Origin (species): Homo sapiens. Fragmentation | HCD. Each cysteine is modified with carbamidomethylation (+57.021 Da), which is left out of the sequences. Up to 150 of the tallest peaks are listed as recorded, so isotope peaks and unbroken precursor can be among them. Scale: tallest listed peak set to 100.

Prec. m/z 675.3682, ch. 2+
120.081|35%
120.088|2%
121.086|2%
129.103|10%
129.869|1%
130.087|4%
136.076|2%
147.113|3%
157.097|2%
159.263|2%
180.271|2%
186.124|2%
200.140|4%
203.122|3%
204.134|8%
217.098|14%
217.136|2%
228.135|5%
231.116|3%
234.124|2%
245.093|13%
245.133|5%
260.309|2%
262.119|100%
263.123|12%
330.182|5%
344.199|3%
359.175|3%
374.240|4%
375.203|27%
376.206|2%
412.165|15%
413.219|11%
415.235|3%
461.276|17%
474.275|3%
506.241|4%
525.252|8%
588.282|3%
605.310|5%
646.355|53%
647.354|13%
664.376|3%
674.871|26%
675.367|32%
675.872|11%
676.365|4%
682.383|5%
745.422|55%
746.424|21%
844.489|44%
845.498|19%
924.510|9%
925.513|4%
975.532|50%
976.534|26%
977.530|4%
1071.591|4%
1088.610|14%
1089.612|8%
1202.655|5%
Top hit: FNIMVVGQSGLGK, confident
Modified residues: none | Molecular formula: C60H100N16O17S | Error: +3.4 ppm | Explained intensity: 85% | Order taken from the database: G7-Q8, G10-L11
Marked peaks:
b2 262.119
y8 745.422
y7 646.355
y10 975.532
y9 844.489
immonium F 120.081
precursor²⁺ 675.367
b3 375.203
y10 iso1 976.534
y8 iso1 746.424
y9 iso1 845.498
y5 461.276
y11 1088.610
y7 iso1 647.354
b2-NH3 245.093
b2 iso1 263.123
precursor²⁺ iso1 675.872
y1-H2O 129.103
y2 204.134
y11 iso1 1089.612
b5 605.310
IM internal 245.133
NI internal 228.135
y12 1202.655
MVV internal 330.182
y11-NH3 1071.591
b4 506.241
y4 374.240
NI-CO internal 200.140
y10 iso2 977.530
y1-NH3 130.087
MV internal 231.116
y1 147.113
b5-NH3 588.282
IMV internal 344.199
NIM internal 359.175
MV-CO internal 203.122
b3 iso1 376.206
y2-H2O 186.124
a2 234.124
IM-CO internal 217.136
immonium F iso1 121.086
VG internal 157.097